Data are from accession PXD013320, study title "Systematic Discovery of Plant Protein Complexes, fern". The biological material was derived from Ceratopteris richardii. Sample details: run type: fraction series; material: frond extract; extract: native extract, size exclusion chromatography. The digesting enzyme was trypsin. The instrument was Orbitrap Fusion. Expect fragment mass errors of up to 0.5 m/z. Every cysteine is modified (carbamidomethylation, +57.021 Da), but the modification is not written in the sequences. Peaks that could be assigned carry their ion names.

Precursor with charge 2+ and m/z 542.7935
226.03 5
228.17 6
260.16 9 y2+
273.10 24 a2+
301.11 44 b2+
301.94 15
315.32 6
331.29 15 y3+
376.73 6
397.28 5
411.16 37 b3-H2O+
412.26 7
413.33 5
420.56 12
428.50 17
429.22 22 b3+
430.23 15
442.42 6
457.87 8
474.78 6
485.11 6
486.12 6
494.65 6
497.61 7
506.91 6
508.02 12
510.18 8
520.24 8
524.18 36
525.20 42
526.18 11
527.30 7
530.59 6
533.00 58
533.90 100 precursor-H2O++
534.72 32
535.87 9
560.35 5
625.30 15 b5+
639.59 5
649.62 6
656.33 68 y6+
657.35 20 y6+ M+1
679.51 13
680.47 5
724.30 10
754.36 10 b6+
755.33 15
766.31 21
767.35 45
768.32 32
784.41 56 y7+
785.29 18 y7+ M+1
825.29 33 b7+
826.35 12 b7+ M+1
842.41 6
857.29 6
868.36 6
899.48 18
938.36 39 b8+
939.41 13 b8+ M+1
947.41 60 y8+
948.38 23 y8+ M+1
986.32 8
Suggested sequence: HYQPVEAIK - 99%
Mods: none; Formula: C50H77N13O14; Theoretical neutral mass: 1083.5713 Da; Mass error: +1.1 ppm; Intensity explained: 52%; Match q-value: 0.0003; Protein: Beta-hexosaminidase (KP509_04G070400, A0A8T2V0Z8); Position in protein: 230-238; Protein's organism: Ceratopteris richardii; Precursor neutral mass: 1083.572 Da; Order not shown by the fragments: P4-V5